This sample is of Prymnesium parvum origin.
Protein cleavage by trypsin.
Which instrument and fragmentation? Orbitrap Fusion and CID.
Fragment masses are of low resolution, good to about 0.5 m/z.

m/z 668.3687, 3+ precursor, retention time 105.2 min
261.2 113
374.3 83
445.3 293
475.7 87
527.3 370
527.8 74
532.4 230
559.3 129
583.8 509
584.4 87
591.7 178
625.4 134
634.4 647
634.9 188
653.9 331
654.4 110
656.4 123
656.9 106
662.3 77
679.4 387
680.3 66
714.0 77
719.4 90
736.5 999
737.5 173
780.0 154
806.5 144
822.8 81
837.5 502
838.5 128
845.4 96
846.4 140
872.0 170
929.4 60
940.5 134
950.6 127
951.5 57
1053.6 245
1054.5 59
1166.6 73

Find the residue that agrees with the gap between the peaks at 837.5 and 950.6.
Gap of 113.1 observed, consistent with residue mass 113.1 for leucine or isoleucine (L/I).

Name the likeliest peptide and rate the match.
{"VIQM[+15.9949]ANGPIILTGFSALNK": "99%"}

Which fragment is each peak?
736.5,y7 or b14^2+
634.4,b12^2+
583.8,b11^2+
837.5,y8
679.4,y6
527.3,b10^2+
653.9,b13-H2O^2+
445.3,y4
1053.6,b10
532.4,y5
872.0,b17^2+
780.0,b15^2+
806.5,b16-H2O^2+
940.5,b9
625.4,b12-H2O^2+
559.3,b5
838.5,y8 13C
950.6,y9
656.4,b6-NH3
261.2,y2
656.9,y13-H2O^2+
719.4,y7-NH3
475.7,y9^2+
374.3,y3
714.0,y14-H2O^2+
1166.6,b11
680.3,y6 13C
929.4,b18^2+
1054.5,b10 13C
951.5,y9 13C

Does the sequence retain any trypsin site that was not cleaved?
No site was missed.